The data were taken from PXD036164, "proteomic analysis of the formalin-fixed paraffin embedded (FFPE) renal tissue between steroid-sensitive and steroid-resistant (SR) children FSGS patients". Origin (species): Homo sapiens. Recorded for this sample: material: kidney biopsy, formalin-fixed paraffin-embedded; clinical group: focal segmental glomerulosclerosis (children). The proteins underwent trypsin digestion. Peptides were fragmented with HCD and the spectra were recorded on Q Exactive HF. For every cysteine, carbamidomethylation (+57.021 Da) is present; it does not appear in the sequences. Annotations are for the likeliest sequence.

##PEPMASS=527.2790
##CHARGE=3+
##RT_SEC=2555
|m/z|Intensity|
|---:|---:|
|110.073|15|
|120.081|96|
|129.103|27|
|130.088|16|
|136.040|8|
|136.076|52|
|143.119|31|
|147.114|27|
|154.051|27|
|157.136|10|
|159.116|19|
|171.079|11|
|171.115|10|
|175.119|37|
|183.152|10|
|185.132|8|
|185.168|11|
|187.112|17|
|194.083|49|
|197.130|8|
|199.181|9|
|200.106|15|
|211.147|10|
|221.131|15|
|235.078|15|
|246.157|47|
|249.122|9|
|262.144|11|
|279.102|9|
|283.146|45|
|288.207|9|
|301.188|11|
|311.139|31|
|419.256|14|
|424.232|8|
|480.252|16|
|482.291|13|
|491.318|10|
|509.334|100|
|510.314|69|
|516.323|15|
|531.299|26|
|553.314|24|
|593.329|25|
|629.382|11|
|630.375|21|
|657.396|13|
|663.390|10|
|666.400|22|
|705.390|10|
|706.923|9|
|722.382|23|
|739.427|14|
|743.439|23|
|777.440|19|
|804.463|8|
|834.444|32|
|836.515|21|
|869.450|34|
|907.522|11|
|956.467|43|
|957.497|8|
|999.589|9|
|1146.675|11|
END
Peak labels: y1 +R at 175.119 | y2 +A at 246.157 | y4 +HV at 482.291 | y5 +A at 553.314 | y6 +L at 666.400 | y8 +GL at 836.515 | y9 +Y at 999.589 | b2 +SM[+15.9949] at 235.078 | b2-64 at 171.079 | imm. H at 110.073 | imm. F at 120.081 | imm. Y at 136.076
First choice: SM[+15.9949]AQFYGLLAHVAR
Probability correct: 99%
Formula: C71H110N20O19S
Calculated monoisotopic mass: 1578.7977 Da
Precursor error: +11.1 ppm
Bond coverage: 8 of 13
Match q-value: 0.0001
Organism: Homo sapiens
Order taken from the database: S1-M2, A3-F5, G7-L8, H11-V12